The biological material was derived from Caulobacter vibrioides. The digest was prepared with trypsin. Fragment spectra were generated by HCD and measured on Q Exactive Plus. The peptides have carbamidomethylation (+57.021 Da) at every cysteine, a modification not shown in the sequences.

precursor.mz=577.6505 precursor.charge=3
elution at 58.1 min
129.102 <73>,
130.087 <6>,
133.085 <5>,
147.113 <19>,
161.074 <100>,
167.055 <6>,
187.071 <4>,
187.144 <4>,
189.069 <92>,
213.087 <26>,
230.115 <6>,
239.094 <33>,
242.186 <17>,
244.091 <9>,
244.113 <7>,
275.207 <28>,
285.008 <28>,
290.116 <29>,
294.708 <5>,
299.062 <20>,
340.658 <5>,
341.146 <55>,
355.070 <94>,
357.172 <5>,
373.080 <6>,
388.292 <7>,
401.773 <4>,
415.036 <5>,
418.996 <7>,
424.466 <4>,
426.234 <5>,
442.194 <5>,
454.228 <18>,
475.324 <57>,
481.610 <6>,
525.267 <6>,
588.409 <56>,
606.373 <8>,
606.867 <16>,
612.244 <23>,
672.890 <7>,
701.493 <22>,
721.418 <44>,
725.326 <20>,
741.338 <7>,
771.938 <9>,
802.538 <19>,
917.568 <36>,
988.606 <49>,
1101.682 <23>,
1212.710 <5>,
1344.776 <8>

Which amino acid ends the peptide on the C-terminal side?
It is lysine (K).

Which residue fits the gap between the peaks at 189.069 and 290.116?
For a gap of 101.047, the match is threonine (T), with residue mass 101.048.

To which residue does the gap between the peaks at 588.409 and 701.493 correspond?
The residue mass of leucine or isoleucine (L/I) is 113.084, which matches the gap of 113.084.

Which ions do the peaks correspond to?
129.102 (y1-H2O), 130.087 (y1-NH3), 147.113 (y1), 161.074 (a2), 187.071 (int(AD)), 189.069 (b2), 213.087 (int(PD)), 242.186 (int(LK)), 244.091 (int(DQ)), 275.207 (y2), 290.116 (b3), 294.708 (y5++), 341.146 (int(PDQ)), 388.292 (y3), 401.773 (y7++), 442.194 (int(TPDQ)), 454.228 (int(PDQL)), 475.324 (y4), 525.267 (int(PDQLA)), 588.409 (y5), 606.373 (y11-H2O++), 606.867 (y11-NH3++), 612.244 (b6-H2O), 672.890 (y12++), 701.493 (y6), 721.418 (y13++), 725.326 (b7-H2O), 771.938 (y14++), 802.538 (y7), 917.568 (y8), 988.606 (y9), 1101.682 (y10), 1212.710 (y11-NH3), 1344.776 (y12)

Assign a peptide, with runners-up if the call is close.
GMTPDQLADTLISLKK
How sure: 99%

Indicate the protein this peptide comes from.
Large ribosomal subunit protein uL29 (rpmC, B8H4E2), residues 8 to 23.

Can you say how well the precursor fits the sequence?
The deviation from the calculated m/z of 577.6501 is +0.7 ppm.

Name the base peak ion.
Identity of m/z 161.074: a2 - the first 2 residues (GM), charge 1+, minus CO.

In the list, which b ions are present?
b2 and b3.